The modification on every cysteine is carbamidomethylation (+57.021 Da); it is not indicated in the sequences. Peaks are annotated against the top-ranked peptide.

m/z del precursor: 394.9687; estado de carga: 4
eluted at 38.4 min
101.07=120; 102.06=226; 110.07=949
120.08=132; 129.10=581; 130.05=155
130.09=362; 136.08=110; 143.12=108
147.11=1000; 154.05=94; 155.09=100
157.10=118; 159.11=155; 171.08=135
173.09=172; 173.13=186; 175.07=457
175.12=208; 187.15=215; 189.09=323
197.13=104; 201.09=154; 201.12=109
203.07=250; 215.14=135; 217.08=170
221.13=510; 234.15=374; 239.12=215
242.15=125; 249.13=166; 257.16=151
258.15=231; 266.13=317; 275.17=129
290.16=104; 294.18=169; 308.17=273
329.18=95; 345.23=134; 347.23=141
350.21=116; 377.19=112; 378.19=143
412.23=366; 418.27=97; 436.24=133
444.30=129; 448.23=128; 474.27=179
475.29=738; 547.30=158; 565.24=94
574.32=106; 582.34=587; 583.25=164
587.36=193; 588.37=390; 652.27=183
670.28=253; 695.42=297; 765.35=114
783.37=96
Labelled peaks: imm. Q 101.07, imm. E 102.06, imm. H 110.07, y(1)-H2O 129.10, y(1)-NH3 130.09, y(1) 147.11, a(2) 159.11, y(2)-H2O 257.16, y(2)-NH3 258.15, y(2) 275.17, internal GLH 308.17, internal QSL 329.18, y(3) 412.23, y(5) 582.34, y(6) 695.42
Peptide call: VSETHQSLLGLHQK, probability 90%
Mods: none | Bonds covered: 5 of 13 | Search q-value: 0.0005 | Protein: 26S proteasome regulatory subunit RPN8 (RPN8, A0A1D8PNA8) | Taxon: Candida albicans | Observed mass: 1575.846 Da | Order taken from the database: V1-L8, G10-L11

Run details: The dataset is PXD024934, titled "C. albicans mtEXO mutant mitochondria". Source species: Candida albicans. Recorded for this sample: material: isolated mitochondria; extract: FASP trypsin digest. The proteins underwent trypsin digestion. The measurements used LTQ Orbitrap Elite as the mass spectrometer and HCD for fragmentation.